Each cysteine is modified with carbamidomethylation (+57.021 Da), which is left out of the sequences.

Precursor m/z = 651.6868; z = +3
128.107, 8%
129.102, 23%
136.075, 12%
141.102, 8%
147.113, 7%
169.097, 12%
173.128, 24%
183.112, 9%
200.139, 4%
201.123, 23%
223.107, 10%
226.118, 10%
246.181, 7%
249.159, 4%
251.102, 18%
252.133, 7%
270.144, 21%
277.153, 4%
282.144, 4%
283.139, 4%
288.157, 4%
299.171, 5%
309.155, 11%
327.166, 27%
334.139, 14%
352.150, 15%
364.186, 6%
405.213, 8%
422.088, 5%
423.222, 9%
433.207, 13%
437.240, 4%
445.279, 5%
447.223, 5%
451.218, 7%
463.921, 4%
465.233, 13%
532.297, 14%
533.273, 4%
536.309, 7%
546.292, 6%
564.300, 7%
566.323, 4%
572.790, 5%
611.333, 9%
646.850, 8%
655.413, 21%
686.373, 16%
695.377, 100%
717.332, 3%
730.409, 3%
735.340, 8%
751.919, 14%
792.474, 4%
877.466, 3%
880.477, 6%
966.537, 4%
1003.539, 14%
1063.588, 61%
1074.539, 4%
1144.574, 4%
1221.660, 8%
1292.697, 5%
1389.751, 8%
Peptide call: VTSYLPAGTPSSHPIAQVK (high, 99%)
Elemental formula: C88H141N23O27; Share of listed intensity explained: 84%; Neutral mass: 1952.039 Da
Fragment ions:
695.377 → y(14)++
1063.588 → y(10)+
327.166 → internal PAGT
173.128 → a(2)+
201.123 → b(2)+
129.102 → y(1)-H2O+
655.413 → y(6)+
270.144 → b(3)-H2O+
251.102 → internal SY
686.373 → y(14)-H2O++
352.150 → internal TSY
334.139 → internal TSY-H2O
532.297 → y(10)++
751.919 → y(15)++
465.233 → internal TSYL
433.207 → b(4)-H2O+
136.075 → immonium Y
169.097 → internal PA
223.107 → internal SY-CO
226.118 → internal PAG
423.222 → a(4)+
183.112 → b(2)-H2O+
611.333 → y(12)++
1221.660 → y(12)+
1389.751 → y(14)+
141.102 → internal PA-CO
646.850 → y(13)++
536.309 → a(5)+
147.113 → y(1)+
564.300 → b(5)+
451.218 → b(4)+
246.181 → y(2)+
364.186 → internal SYL
546.292 → b(5)-H2O+
299.171 → internal AQV
445.279 → y(4)+
1292.697 → y(13)+
277.153 → internal YL
966.537 → y(9)+
1074.539 → b(11)+
288.157 → b(3)+
792.474 → y(7)+
249.159 → internal YL-CO

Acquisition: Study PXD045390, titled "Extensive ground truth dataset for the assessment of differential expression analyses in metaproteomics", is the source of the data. Digestion enzyme: trypsin. Acquired on Orbitrap Exploris 480 with HCD.